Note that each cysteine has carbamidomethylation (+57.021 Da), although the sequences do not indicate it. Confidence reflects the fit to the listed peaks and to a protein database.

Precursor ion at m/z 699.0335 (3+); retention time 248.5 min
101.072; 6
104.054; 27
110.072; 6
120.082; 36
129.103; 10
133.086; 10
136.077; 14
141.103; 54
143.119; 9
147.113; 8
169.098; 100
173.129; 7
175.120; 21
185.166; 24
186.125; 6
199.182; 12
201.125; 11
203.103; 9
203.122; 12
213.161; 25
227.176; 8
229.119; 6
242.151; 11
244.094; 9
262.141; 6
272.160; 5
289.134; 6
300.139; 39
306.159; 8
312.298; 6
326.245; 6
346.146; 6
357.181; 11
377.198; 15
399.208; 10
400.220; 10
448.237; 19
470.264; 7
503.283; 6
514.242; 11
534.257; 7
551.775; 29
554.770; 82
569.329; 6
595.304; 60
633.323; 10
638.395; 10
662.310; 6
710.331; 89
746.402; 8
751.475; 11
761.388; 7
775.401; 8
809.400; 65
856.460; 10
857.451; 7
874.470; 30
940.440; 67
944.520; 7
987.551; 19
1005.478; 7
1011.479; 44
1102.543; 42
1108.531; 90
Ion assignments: y1 175.120; y2 306.159; y3 377.198; y4 448.237; y5 595.304; y6 710.331; y7 809.400; y8 940.440; y9 1011.479; y10 1108.531; y10^2+ 554.770; b2 213.161; b3 326.245; b5 569.329; b8 874.470; b9 987.551; y2-NH3 289.134; b8-H2O 856.460; b8-NH3 857.451; a2 185.166; internal PA-CO 141.103; internal PA 169.098; internal LL-CO 199.182; internal LL 227.176; internal LQ 242.151; internal QD 244.094; internal TGI 272.160; internal PAM 300.139; internal MVD 346.146; internal LQD 357.181; internal PAMV 399.208; internal LLQD 470.264; Imm-Q 101.072; Imm-M 104.054; Imm-F 120.082
Interpretation: VLLQDFTGIPAMVDFAAMR
Conf.: 99%
PTMs: none
Elemental formula: C95H151N23O26S2
Bonds covered: 14 of 18
From protein: Iron-responsive element-binding protein 2 (IREB2, P48200)
Protein's organism: Homo sapiens

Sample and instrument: The sample was prepared from Homo sapiens. Sample conditions: material: cell line; clinical group: cervical cancer; strain: ME180. Peptides were produced with trypsin as the protease. MS/MS fragmentation: HCD.